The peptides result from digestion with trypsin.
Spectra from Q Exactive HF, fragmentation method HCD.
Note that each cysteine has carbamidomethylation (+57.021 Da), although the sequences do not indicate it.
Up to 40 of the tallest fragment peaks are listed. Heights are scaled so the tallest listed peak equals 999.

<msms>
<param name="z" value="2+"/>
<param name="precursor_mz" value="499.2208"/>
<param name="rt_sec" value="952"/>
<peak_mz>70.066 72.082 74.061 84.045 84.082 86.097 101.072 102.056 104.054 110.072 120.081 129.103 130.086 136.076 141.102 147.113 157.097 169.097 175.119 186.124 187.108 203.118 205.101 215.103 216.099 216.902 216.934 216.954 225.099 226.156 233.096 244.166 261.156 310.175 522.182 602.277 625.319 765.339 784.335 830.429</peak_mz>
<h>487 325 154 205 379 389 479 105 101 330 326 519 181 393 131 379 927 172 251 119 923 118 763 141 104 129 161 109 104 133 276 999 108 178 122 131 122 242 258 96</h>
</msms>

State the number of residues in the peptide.
It has 9 residues.

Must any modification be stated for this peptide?
None to report.

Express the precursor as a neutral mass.
Result 996.427 Da; calc: (m/z − 1.00728) × 2.

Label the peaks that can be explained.
244.166 is y2, 205.101 is a2, 129.103 is y1-H2O, 70.066 is P immonium, 136.076 is Y immonium, 147.113 is y1, 84.082 is K-NH3 immonium, 233.096 is b2, 765.339 is y7, 130.086 is y1-NH3, 74.061 is a1, 226.156 is y2-H2O, 602.277 is y6, 104.054 is M immonium

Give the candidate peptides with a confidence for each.
TMYGDADPK (confident, 99%)

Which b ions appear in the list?
b2.